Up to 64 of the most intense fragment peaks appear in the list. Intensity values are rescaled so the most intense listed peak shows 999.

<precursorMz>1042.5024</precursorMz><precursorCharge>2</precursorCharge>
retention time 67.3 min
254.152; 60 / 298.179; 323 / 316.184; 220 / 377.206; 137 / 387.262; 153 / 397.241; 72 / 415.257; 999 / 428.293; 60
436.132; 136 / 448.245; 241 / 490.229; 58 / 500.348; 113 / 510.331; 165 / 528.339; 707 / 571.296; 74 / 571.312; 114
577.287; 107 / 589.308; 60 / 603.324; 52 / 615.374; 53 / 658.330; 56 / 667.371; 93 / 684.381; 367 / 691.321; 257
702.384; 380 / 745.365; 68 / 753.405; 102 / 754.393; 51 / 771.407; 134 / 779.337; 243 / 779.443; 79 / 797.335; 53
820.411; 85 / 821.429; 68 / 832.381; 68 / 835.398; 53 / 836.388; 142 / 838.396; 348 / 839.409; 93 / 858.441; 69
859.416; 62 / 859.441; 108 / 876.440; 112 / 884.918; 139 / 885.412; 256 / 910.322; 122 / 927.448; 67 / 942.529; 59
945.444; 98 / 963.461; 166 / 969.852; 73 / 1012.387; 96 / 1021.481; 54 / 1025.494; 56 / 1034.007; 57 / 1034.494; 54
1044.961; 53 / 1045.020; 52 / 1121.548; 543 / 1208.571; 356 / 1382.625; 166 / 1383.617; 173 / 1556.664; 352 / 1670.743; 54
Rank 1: TTIVIC[Propionamide]C[Propionamide]SPSVFNEAETK
Reliability: 99%
Runners-up: none close
Molecular formula: C89H146N22O31S2
Bonds covered: 11 of 17
Organism: Homo sapiens
Observed mass: 2082.990 Da
Residues whose order the peaks leave open: T1-I3, P9-V11, E16-K18
Interpreted peaks:
254.152; 60 = none / 298.179; 323 = b3-H2O / 316.184; 220 = b3 / 377.206; 137 = y3 / 387.262; 153 = a4 / 397.241; 72 = b4-H2O / 415.257; 999 = b4 / 428.293; 60 = none
436.132; 136 = int C[Propionamide]C[Propionamide]S / 448.245; 241 = y4 / 490.229; 58 = int VFNE / 500.348; 113 = a5 / 510.331; 165 = b5-H2O / 528.339; 707 = b5 / 571.296; 74 = none / 571.312; 114 = none
577.287; 107 = y5 / 589.308; 60 = none / 603.324; 52 = none / 615.374; 53 = none / 658.330; 56 = none / 667.371; 93 = none / 684.381; 367 = b6-H2O / 691.321; 257 = y6
702.384; 380 = b6 / 745.365; 68 = none / 753.405; 102 = none / 754.393; 51 = none / 771.407; 134 = none / 779.337; 243 = none / 779.443; 79 = none / 797.335; 53 = none
820.411; 85 = none / 821.429; 68 = none / 832.381; 68 = none / 835.398; 53 = none / 836.388; 142 = none / 838.396; 348 = y7 / 839.409; 93 = none / 858.441; 69 = none
859.416; 62 = none / 859.441; 108 = none / 876.440; 112 = b7 / 884.918; 139 = y15++ / 885.412; 256 = y15++ M+1 / 910.322; 122 = none / 927.448; 67 = none / 942.529; 59 = none
945.444; 98 = b8-H2O / 963.461; 166 = b8 / 969.852; 73 = none / 1012.387; 96 = none / 1021.481; 54 = none / 1025.494; 56 = none / 1034.007; 57 = prec-NH3++ / 1034.494; 54 = none
1044.961; 53 = none / 1045.020; 52 = none / 1121.548; 543 = y10 / 1208.571; 356 = y11 / 1382.625; 166 = y12 / 1383.617; 173 = y12 M+1 / 1556.664; 352 = y13 / 1670.743; 54 = none

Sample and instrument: The material is from Homo sapiens. Sample conditions: material: cerebral cortex; clinical group: chronic traumatic encephalopathy; extract: sarkosyl-insoluble fraction. Enzyme used for proteolysis: trypsin. These spectra were measured on timsTOF Pro.